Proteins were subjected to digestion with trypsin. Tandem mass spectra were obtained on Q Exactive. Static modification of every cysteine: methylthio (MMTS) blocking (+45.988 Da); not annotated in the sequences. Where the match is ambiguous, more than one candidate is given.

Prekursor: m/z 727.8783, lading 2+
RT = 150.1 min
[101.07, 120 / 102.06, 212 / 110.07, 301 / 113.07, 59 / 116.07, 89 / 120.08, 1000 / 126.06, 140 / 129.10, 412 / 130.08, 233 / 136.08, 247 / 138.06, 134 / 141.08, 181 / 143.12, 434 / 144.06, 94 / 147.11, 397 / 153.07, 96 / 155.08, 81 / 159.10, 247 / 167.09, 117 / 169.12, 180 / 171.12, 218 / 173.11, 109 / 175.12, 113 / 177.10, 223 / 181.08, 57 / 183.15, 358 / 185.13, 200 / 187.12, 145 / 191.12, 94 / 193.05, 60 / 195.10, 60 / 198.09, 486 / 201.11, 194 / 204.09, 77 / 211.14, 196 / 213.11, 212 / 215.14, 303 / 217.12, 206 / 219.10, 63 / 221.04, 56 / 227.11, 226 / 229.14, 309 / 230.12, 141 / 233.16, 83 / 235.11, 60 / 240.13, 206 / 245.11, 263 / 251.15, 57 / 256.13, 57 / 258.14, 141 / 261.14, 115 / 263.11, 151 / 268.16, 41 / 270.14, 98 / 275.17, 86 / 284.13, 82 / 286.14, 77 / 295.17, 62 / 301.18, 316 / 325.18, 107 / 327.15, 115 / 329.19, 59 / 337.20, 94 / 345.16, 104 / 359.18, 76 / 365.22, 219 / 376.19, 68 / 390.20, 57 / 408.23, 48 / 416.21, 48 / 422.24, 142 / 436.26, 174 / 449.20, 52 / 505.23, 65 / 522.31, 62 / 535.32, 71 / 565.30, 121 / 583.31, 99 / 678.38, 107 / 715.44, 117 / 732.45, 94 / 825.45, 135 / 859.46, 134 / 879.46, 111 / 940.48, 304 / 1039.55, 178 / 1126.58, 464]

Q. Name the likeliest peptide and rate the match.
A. ASGISVDFLEAFAK (prob. 0.99)

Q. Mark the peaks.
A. y3 +FAK = 365.22, y4 +A = 436.26, y5 +E = 565.30, y6 +L = 678.38, y7 +F = 825.45, y8 +D = 940.48, y9 +V = 1039.55, y10 +S = 1126.58, b4 = 329.19, b5 +S = 416.21, b3-18 = 198.09, internal-DFL = 376.19, internal-FLE = 390.20, internal-SVDF = 449.20, internal-DFLE = 505.23, immonium E = 102.06, immonium F = 120.08